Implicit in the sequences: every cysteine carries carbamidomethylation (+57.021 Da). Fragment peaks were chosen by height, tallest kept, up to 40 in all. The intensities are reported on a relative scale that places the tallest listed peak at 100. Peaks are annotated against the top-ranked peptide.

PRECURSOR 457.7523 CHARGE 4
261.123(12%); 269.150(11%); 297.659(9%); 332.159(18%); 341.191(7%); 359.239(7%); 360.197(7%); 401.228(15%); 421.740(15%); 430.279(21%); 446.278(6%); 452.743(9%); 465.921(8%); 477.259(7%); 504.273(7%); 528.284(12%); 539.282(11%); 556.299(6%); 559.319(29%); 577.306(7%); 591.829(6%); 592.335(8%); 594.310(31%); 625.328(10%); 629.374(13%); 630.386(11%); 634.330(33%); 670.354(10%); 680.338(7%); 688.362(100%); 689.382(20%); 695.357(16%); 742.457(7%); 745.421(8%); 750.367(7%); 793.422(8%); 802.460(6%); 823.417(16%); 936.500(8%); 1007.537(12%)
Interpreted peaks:
ion	m/z
y3	360.197
y5	594.310
y5++	297.659
y6	695.357
y7	823.417
y8	936.500
y9	1007.537
y9++	504.273
y11++	634.330
y12+++	465.921
y14+++	539.282
y11-H2O++	625.328
internal PYA	332.159
Candidate: VIGYKPYAIQTPHGQR (confident, 99%)
Modifications: none
Elemental formula: C84H130N24O22
Monoisotopic mass: 1826.9792 Da
Error: +0.5 ppm
Explained intensity: 33%
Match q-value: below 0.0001
Precursor neutral mass: 1826.980 Da
Order not fixed by the main ion series: V1-I2, G3-Y4, P6-Y7, P12-H13, G14-R16

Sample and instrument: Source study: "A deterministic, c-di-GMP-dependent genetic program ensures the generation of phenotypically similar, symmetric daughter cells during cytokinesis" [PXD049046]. The sample is from Myxococcus xanthus. Digestion was done with trypsin. Instrument: Orbitrap Exploris 480 (fragmentation by HCD).